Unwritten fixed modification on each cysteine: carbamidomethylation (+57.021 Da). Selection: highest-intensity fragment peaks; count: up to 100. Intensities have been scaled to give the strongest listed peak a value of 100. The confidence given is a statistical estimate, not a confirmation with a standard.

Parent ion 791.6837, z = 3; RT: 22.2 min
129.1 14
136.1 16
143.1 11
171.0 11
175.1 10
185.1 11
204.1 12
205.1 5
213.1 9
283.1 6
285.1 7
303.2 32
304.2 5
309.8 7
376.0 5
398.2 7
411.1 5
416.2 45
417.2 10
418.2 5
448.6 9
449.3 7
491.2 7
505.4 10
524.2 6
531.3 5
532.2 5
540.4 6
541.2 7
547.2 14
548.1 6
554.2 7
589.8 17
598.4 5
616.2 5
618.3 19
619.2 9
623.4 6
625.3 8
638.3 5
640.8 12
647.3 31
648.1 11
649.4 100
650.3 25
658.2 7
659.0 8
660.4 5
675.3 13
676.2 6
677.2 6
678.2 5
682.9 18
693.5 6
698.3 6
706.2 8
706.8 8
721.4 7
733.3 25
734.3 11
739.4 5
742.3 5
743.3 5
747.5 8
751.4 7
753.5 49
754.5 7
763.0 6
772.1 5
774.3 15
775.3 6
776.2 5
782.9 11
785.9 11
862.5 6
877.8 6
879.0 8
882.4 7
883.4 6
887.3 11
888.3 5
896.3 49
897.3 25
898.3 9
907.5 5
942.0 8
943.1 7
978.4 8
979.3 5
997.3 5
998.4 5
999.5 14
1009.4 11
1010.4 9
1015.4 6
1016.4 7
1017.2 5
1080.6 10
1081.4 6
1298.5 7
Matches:
- DPYDKDDEEADAIYDSIDKR (confidence 0.99)
Modifications: none | Precursor mass error: +0.0 ppm | Share of listed intensity explained: 42% | Protein: Pre-mRNA-processing factor 6 (Prp6, Q9VVU6) | Position in protein: 96-115 | Organism: Drosophila melanogaster | Stretches of unproven order: I17-D18
Ions assigned: y1 175.1 | y2 303.2 | y4 531.3 | y5 618.3 | y6 733.3 | y7 896.3 | y7^2 448.6 | y8 1009.4 | y8^2 505.4 | y9 1080.6 | y10^2 598.4 | y12^2 698.3 | y13^2 763.0 | y14^3 547.2 | y15^2 877.8 | y16^2 942.0 | y17^2 999.5 | y19^3 753.5 | b2 213.1 | b3 376.0 | b4 491.2 | b9^2 554.2 | b11^2 647.3 | b12^2 682.9 | b13^2 739.4 | y2-18 285.1 | a2 185.1 | y11-17^2 or y11-18^2 625.3 | p-18^3 785.9 | immonium Y 136.1 | y7 isotope 897.3 | y8 isotope 1010.4 | y9 isotope 1081.4

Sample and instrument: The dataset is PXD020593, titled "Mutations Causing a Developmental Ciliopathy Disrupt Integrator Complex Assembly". The study covers Drosophila melanogaster and Homo sapiens. Recorded for this sample: strain: S2. The protein sample was treated with trypsin for digestion. Acquisition was done on Orbitrap Fusion. The fragment scans are low resolution (about ±0.5 m/z).